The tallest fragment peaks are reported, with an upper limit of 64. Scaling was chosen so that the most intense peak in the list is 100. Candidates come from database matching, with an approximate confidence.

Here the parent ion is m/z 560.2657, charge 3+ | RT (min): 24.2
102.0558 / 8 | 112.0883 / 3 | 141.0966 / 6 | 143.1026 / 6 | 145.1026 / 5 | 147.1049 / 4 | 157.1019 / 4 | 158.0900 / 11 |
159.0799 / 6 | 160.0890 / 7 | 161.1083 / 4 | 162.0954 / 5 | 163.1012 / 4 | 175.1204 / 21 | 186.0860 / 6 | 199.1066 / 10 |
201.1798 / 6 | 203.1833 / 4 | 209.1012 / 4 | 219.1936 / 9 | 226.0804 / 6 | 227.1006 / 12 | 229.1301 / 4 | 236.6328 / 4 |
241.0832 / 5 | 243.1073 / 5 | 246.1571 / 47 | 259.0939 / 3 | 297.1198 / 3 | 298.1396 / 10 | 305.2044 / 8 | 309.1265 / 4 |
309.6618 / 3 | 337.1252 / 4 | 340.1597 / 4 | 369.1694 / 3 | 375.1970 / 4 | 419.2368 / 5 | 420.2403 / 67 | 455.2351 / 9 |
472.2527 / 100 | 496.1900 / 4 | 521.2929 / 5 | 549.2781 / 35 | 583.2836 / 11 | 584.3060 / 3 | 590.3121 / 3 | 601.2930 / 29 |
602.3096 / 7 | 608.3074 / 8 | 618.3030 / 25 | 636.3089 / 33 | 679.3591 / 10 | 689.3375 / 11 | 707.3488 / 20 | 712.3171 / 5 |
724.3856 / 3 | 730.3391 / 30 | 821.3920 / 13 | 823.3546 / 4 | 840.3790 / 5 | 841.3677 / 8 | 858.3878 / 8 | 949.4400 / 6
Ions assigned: [(102.0558, "immonium E"), (112.0883, "immonium R-17"), (158.0900, "y1-17"), (175.1204, "y1"), (186.0860, "int AN"), (199.1066, "int EP-28"), (227.1006, "int EP"), (229.1301, "y2-17"), (236.6328, "y4^2"), (241.0832, "int EE-18"), (243.1073, "int NQ"), (246.1571, "y2"), (259.0939, "int EE"), (298.1396, "int PEA"), (375.1970, "y3"), (420.2403, "b1"), (472.2527, "y4"), (521.2929, "a2"), (549.2781, "b2"), (583.2836, "y5-18"), (601.2930, "y5"), (608.3074, "a3"), (618.3030, "b3-18"), (636.3089, "b3"), (679.3591, "a4"), (689.3375, "b4-18"), (707.3488, "b4"), (712.3171, "y6-18"), (730.3391, "y6"), (821.3920, "b5"), (840.3790, "y7-18"), (841.3677, "y7-17"), (858.3878, "y7"), (949.4400, "b6")]
Assignment: (+304.21)-DESANQEEPEAR
Assignment confidence: 99%
Formula: C60[13C]7H107N20[15N]O29; Precursor error: +0.2 ppm; Backbone bonds with an ion: 11 of 11; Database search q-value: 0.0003; Protein match: Vasodilator-stimulated phosphoprotein (VASP, P50552); Location: 287-298; Species: Homo sapiens; Order not fixed by the main ion series: none

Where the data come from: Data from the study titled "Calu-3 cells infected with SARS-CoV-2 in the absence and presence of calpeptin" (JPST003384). The sample material stems from Homo sapiens. Sample conditions: strain: Calu-3; material: cells. The digest was prepared with trypsin. The instrument used was TripleTOF 5600.